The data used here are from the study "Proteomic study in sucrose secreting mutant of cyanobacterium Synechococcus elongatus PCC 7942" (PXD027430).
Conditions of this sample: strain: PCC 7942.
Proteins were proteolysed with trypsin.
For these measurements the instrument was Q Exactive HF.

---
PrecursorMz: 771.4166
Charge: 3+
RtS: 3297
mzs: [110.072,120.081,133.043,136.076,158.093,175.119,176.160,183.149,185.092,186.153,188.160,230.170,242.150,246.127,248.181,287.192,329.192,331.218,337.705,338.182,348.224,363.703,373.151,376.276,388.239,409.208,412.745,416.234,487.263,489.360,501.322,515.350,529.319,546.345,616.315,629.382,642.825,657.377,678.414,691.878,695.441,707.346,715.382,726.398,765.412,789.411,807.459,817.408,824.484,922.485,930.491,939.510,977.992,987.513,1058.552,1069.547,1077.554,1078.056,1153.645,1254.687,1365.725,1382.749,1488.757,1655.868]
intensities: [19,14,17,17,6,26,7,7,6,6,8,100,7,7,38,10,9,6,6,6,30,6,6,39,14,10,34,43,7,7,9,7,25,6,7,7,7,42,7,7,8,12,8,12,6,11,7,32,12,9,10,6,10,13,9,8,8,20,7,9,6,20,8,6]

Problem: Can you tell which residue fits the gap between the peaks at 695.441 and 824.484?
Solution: The observed gap, 129.043, agrees with the residue mass of glutamate (E), 129.043.

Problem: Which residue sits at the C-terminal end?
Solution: That is lysine (K).

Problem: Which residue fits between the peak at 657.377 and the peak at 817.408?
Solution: The interval measures 160.031 and matches cysteine (C) with carbamidomethylation, residue mass 160.031.

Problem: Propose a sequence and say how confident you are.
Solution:
- (tmt)-GELQC(cam)IGATTLDEYRK(tmt): very high

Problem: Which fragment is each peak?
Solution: C(cam) immonium (133.043), Y immonium (136.076), tag ion (230.170), internal LQ (242.150), b1 (287.192), y3(2+) (348.224), y1 (376.276), a2 (388.239), y4(2+) (412.745), b2 (416.234), a3 (501.322), y2-17 (515.350), b3 (529.319), a4 (629.382), b4 (657.377), y3-17 (678.414), y10(2+) (691.878), y3 (695.441), precursor-18(3+) (765.412), a5 (789.411), y4-17 (807.459), b5 (817.408), y4 (824.484), y5-17 (922.485), b6 (930.491), y5 (939.510), b7 (987.513), b8 (1058.552), y7 (1153.645), y8 (1254.687), y10-17 (1365.725), y10 (1382.749), b12 (1488.757), y12 (1655.868)

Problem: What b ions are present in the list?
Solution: b1, b2, b3, b4, b5, b6, b7, b8 and b12.

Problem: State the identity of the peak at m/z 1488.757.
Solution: m/z: 1488.757 | Ion: b12 | Description: the first 12 residues (GELQCIGATTLD), charge 1+

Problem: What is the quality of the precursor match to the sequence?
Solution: The error is +1.4 ppm, given a calculated m/z of 771.4155.